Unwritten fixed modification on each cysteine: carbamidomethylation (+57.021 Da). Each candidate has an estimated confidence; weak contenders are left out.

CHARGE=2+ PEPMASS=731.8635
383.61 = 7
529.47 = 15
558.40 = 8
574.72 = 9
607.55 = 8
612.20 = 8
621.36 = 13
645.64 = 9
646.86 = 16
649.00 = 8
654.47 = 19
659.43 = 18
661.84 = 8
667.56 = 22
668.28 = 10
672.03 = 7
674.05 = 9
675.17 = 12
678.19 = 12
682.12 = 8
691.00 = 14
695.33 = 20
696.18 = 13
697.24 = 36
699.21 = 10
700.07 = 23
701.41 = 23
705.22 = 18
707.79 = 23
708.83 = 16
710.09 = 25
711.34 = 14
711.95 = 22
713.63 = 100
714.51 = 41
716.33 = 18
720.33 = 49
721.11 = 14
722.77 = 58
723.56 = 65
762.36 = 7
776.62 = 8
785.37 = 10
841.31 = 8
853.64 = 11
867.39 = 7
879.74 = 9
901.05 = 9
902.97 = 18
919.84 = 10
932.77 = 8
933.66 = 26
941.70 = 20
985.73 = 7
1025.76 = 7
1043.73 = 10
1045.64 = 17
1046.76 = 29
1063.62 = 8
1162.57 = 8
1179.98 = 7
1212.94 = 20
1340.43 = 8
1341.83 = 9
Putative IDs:
#1 HLLDNANYTHHK (prob. 0.90)
Chemical formula: C64H95N21O19 | Share of listed intensity explained: 7% | Bonds covered: 0 of 11 | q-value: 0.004 | Residues the ladder does not order: H1-K12
Fragment annotation:
y5-NH3 668.28
precursor-H2O(2+) 722.77
b10-NH3 1162.57

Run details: The specimen is from Selaginella moellendorffii. Recorded for this sample: run type: fraction series; material: green tissue; extract: native protein extract, size exclusion chromatography; fraction: SEC fraction 30. The digest was prepared with trypsin. Instrument = Orbitrap Fusion Lumos. The fragment scans are low resolution (about ±0.5 m/z).